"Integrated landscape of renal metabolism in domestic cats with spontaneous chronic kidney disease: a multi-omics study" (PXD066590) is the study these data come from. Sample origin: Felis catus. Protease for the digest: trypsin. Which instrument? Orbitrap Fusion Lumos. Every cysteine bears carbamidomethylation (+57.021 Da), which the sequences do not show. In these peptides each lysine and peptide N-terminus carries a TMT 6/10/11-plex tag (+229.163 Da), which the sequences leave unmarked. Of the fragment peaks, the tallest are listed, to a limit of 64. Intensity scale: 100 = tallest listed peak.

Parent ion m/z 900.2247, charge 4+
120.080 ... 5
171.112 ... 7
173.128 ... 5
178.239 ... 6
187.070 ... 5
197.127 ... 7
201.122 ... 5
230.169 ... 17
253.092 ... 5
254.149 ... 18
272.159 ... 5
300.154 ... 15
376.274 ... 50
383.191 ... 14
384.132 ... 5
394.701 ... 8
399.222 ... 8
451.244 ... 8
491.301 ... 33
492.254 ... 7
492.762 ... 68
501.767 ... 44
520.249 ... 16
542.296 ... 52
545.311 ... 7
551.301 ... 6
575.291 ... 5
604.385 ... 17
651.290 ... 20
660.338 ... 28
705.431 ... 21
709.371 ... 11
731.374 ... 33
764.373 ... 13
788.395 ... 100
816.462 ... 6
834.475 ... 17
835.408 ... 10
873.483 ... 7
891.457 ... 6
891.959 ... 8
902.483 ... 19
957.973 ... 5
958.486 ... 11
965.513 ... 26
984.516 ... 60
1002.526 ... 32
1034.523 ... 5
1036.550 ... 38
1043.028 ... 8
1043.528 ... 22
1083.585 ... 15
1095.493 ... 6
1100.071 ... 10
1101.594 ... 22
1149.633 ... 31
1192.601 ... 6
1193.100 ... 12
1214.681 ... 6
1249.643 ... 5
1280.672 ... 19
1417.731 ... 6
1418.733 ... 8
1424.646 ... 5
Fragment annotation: int. GI (171.112) | int. TV-CO (173.128) | int. DA (187.070) | int. TV (201.122) | cleaved tag (230.169) | int. DH (253.092) | int. GIT-H2O (254.149) | int. GIT (272.159) | int. IGE (300.154) | y1+ (376.274) | int. GLDP (383.191) | int. DHM (384.132) | int. VIGE (399.222) | y2+ (491.301) | int. PGLDH (520.249) | b3+ (545.311) | y3+ (604.385) | int. PGLDHM (651.290) | b4+ (660.338) | y4+ (705.431) | y10++ (709.371) | b5+ (731.374) | b6+ (788.395) | y5-H2O+ (816.462) | y5+ (834.475) | y14-H2O++ (891.457) | y14-H2O++ 13C (891.959) | y15++ (957.973) | y6+ (965.513) | b8-H2O+ (984.516) | b8+ (1002.526) | y17-NH3++ (1034.523) | y7+ (1036.550) | y17++ (1043.028) | b9-H2O+ (1083.585) | b9+ (1101.594) | y8+ (1149.633) | y20++ (1192.601) | y20++ 13C (1193.100) | b10+ (1214.681) | y9+ (1280.672) | y10+ (1417.731) | y10+ 13C (1418.733)
Peptide: SVEDAGITVIGELGLDPGLDHMLAMETIDK
Conf.: near certain, 99%
Lower-ranked matches: none in contention
Precursor error: -0.7 ppm; Intensity explained: 71%; Source protein: Saccharopine dehydrogenase (NAD(+), L-glutamate-forming) (AASS, A0ABI7W0N0); Organism: Felis catus; Observed mass: 3596.870 Da; Stretches of unproven order: S1-E3, I7-T8, G11-L13, G14-L15, D16-D20